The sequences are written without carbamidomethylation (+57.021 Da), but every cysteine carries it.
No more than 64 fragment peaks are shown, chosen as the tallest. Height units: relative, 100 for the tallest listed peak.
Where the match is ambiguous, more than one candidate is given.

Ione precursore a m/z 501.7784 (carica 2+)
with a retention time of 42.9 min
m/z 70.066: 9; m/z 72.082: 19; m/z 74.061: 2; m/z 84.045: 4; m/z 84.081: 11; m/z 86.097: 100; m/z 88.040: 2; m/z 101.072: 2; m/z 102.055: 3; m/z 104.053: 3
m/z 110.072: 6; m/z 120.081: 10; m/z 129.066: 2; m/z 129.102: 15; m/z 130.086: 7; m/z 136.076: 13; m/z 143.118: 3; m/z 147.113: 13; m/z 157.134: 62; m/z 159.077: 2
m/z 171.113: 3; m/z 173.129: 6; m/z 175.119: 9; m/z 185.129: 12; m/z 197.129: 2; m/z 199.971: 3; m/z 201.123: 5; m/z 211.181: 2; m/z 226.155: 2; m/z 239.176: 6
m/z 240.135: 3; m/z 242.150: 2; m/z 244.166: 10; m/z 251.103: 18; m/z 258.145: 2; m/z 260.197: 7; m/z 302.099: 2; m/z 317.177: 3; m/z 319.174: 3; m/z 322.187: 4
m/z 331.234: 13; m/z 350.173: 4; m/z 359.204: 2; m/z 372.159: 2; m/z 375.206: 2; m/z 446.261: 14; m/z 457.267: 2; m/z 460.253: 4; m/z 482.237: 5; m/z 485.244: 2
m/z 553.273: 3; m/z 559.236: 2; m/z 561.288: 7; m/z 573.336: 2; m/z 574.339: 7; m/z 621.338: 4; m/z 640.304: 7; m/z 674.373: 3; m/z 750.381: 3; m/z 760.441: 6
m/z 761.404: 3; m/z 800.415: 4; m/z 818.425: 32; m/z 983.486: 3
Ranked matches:
  AIGSLDN[Deamidated]ALK [confident, 99%]
Molecular formula: C43H75N11O16; Theoretical neutral mass: 1001.5393 Da; Precursor mass error: +2.9 ppm; Bonds covered: 8 of 9; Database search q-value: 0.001; Neutral mass: 1001.542 Da; Residues whose order the peaks leave open: A1-I2
Marked peaks:
imm(K-NH3)	84.081
imm(L/I)	86.097
imm(D)	88.040
y1-H2O	129.102
y1-NH3	130.086
int. IG-CO	143.118
y1	147.113
a2	157.134
int. IG	171.113
int. SL-CO	173.129
b2	185.129
int. SL	201.123
int. IGS-H2O	240.135
b3	242.150
int. IGS	258.145
y2	260.197
int. DN[Deamidated]A	302.099
y3	331.234
y4	446.261
y5	561.288
y6	674.373
y7	761.404
y8-H2O	800.415
y8	818.425

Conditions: The sample: organism: Treponema phagedenis; material: cell pellet. The digesting enzyme was trypsin. Recorded on Q Exactive.